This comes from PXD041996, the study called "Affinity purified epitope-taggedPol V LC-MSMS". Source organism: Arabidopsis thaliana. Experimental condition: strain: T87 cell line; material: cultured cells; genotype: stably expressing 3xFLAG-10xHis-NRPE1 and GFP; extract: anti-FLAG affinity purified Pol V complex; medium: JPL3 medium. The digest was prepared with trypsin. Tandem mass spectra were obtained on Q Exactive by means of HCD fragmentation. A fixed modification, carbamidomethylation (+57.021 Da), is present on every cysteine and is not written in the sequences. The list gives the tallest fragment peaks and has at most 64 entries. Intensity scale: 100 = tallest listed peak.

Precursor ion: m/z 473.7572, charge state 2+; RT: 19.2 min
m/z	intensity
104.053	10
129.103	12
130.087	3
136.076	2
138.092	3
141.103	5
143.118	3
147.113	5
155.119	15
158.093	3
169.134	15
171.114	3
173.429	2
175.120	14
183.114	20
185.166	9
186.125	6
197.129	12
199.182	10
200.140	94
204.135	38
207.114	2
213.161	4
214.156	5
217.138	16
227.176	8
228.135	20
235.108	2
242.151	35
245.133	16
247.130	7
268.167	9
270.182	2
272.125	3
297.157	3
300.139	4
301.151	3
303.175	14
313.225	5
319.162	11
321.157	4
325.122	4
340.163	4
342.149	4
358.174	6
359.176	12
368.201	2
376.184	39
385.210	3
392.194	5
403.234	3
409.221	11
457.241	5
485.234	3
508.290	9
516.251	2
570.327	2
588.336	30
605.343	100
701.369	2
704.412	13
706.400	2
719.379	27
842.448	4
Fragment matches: y1 +K 147.113, y2 +G 204.135, y3 +D 319.162, y4 +G 376.184, y6 +LV 588.336, y7 +M 719.379, b2 +NL 228.135, b3 +M 359.176, y1-H2O 129.103, y1-NH3 130.087, y2-H2O 186.125, y3-H2O 301.151, y4-H2O 358.174, y5-H2O 457.241, y6-H2O 570.327, y7-H2O 701.369, b3-NH3 342.149, a2 200.140, int LV-CO 185.166, int LV 213.161, int LM-CO 217.138, int LM 245.133, int LVG 270.182, int VGD 272.125, int LVGD 385.210, Imm-M 104.053
Plausible peptides:
1. NLMLVGDGK, very high, 99%
Elemental formula: C40H71N11O13S
Matched intensity: 51%
Bond coverage: 6 of 8
Residues whose order the peaks leave open: N1-L2, L4-V5